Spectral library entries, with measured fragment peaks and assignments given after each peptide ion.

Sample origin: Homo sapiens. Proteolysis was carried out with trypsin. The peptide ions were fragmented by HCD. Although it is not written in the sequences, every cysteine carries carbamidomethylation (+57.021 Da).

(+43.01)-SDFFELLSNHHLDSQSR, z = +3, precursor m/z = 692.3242
185.055 | 7
228.061 | 31 "b2-18"
235.107 | 7
246.072 | 10 "b2"
267.149 | 11 "FF-28 internal"
277.118 | 12 "FE internal"
295.144 | 6 "FF internal"
350.134 | 7
365.145 | 19 "a3"
390.202 | 8 "FEL internal"
393.139 | 42 "b3"
401.217 | 7
442.276 | 9
477.240 | 23 "y4"
490.239 | 9 "y8^2+"
540.208 | 14 "b4"
547.256 | 7 "y9^2+"
582.262 | 8 "y10-17^2+"
590.775 | 40 "y10^2+"
592.268 | 14 "y5"
647.317 | 51 "y11^2+"
669.249 | 8 "b5"
695.345 | 9 "y12-17^2+"
703.858 | 59 "y12^2+"
705.351 | 20 "y6"
750.861 | 6
759.375 | 22 "y13-18^2+"
759.873 | 23 "y13-17^2+"
765.352 | 6
768.380 | 76 "y13^2+"
824.401 | 6 "y7-18"
833.393 | 10 "y14-17^2+"
841.450 | 8
841.913 | 77 "y14^2+"
842.413 | 100 "y7"
915.448 | 15 "y15^2+"
956.482 | 12
972.961 | 13 "y16^2+"
979.468 | 9 "y8"
1180.544 | 11 "y10"
P(correct): 0.99

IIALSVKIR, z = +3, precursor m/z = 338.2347
110.072 | 15
127.076 | 5
129.103 | 11
157.134 | 56 "IA-28 internal"
159.114 | 4
172.116 | 21
175.120 | 12 "y1"
185.129 | 27 "IA internal"
199.181 | 58 "a2"
215.140 | 14
217.138 | 39
227.176 | 10 "b2"
243.135 | 14
245.133 | 10
254.985 | 4
266.163 | 13
269.108 | 16
284.172 | 24
288.203 | 11 "y2"
299.062 | 4
301.704 | 26 "y5^2+"
303.196 | 23
314.961 | 13
358.248 | 18 "y6^2+"
384.759 | 3 "y7-18^2+"
385.718 | 4
393.765 | 48 "y7^2+"
415.212 | 14
416.299 | 21 "y3"
439.256 | 4
450.307 | 12 "y8^2+"
511.234 | 5
515.368 | 14 "y4"
528.299 | 21
602.400 | 100 "y5"
639.327 | 9
657.340 | 29
715.488 | 33 "y6"
770.423 | 14
786.522 | 16 "y7"
P(correct): 0.99

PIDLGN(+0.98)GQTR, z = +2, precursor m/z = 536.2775
158.093 | 1 "y1-17"
175.120 | 8 "y1"
183.150 | 100 "a2"
201.124 | 3 "ID-28 internal"
211.145 | 18 "b2"
229.119 | 4 "ID internal"
247.105 | 1
254.187 | 2
259.141 | 3 "y2-17"
276.168 | 2 "y2"
299.063 | 1
326.173 | 48 "b3"
358.138 | 1 "GN(+0.98)GQ internal"
411.262 | 4 "a4"
439.258 | 2 "b4"
444.222 | 1 "y4-17"
461.249 | 59 "y4"
530.270 | 3
558.267 | 5 "y5-18"
559.248 | 4 "y5-17"
576.276 | 15 "y5"
615.290 | 1 "y6-18"
616.272 | 4 "y6-17"
633.298 | 47 "y6"
746.383 | 37 "y7"
843.400 | 3 "y8-18"
844.385 | 4 "y8-17"
861.412 | 85 "y8"
871.400 | 2
956.487 | 1 "y9-18"
974.494 | 24 "y9"
984.476 | 2
P(correct): 0.99

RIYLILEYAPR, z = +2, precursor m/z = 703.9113
110.071 | 4
112.087 | 5 "immonium R-17"
115.087 | 4
120.081 | 10
129.102 | 8
136.076 | 23 "immonium Y"
140.082 | 3
157.108 | 11 "y1-18"
158.092 | 4 "y1-17"
159.092 | 4
175.119 | 17 "y1"
183.149 | 4
201.123 | 4
225.171 | 14
255.145 | 37 "y2-17"
272.171 | 11 "y2"
326.182 | 5 "y3-17"
506.272 | 57 "y4"
642.403 | 4 "b5-17"
659.420 | 9 "b5"
694.905 | 4 "precursor-18^2+"
695.398 | 100 "precursor-17^2+"
748.399 | 8 "y6"
749.391 | 4
832.401 | 3
861.480 | 9 "y7"
873.554 | 4 "a7"
880.431 | 8
884.527 | 3 "b7-17"
885.511 | 4
901.547 | 50 "b7"
924.353 | 5
974.571 | 8 "y8"
1064.606 | 9 "b8"
1107.653 | 9 "a9"
1135.653 | 29 "b9"
1137.629 | 22 "y9"
1250.712 | 25 "y10"
1347.768 | 10
1348.764 | 14
P(correct): 0.99

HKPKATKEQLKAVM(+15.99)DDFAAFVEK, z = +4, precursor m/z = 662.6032
219.111 | 12 "FA internal"
226.154 | 23 "KP internal"
240.132 | 18
248.149 | 52 "b2-18"
258.143 | 55 "y2-18"
266.160 | 100 "b2"
276.153 | 43 "y2"
375.221 | 29 "y3"
396.248 | 11 "b7^2+"
508.194 | 19
522.289 | 38 "y4"
526.330 | 23 "PKATK internal"
589.326 | 17
591.659 | 10
592.241 | 11
593.328 | 43 "y5"
601.327 | 10
612.990 | 10 "b16^3+"
613.323 | 36
639.374 | 12
646.598 | 11 "precursor-64^4+"
647.106 | 21
652.682 | 11
656.347 | 19
664.365 | 73 "y6"
685.689 | 18 "b18^3+"
705.327 | 10
709.708 | 16
773.411 | 12
786.401 | 20
790.906 | 20
794.751 | 41 "y21^3+"
811.432 | 61 "y7"
926.458 | 29 "y8"
930.976 | 10
932.463 | 30
1005.003 | 10
1041.481 | 29 "y9"
1063.550 | 19 "b19^2+"
1287.583 | 15 "y11"
P(correct): 0.99